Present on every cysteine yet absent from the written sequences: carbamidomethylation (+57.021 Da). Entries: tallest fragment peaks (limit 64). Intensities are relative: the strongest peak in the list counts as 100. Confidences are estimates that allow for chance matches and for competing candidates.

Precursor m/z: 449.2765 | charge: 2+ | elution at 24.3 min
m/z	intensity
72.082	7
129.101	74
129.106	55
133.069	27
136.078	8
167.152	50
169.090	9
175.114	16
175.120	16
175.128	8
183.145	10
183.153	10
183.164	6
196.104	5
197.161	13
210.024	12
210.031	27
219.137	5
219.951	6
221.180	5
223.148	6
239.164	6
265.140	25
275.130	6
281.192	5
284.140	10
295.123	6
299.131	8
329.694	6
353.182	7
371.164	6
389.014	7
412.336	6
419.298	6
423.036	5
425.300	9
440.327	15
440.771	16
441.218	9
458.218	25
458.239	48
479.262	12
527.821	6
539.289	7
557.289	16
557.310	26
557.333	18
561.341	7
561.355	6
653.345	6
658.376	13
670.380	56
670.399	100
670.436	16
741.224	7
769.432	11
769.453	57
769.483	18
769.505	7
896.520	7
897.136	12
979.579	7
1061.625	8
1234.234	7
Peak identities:
175.120: y(1)
458.239: y(4)
557.310: y(5)
670.380: y(6)
769.453: y(7)
440.327: b(4)
441.218: y(4)-17
539.289: y(5)-18
440.771: prec-17^2+
72.082: V immonium
Best match: KVLVPADR
Conf.: good, 90%
Modifications: none; Formula: C40H72N12O11; Precursor error: -6.6 ppm; Order taken from the database: P5-D7

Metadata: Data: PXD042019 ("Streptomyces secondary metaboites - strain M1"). In terms of species, the sample is from Streptomyces globisporus. A Streptomyces globisporus isolate (strain M1) from the rhizosphere of a traditional medicinal plant was characterised as a source of antimicrobial secondary metabolites. Its intracellular proteome from mycelium of a three-day broth culture was profiled by a single label-free shotgun proteomics run. Experimental condition: strain: M1 (rhizosphere isolate); material: mycelium (intracellular proteins); time: 3 days; extract: tryptic/Lys-C peptides of TCA-precipitated protein. For digestion, trypsin was used. Run on TripleTOF 5600.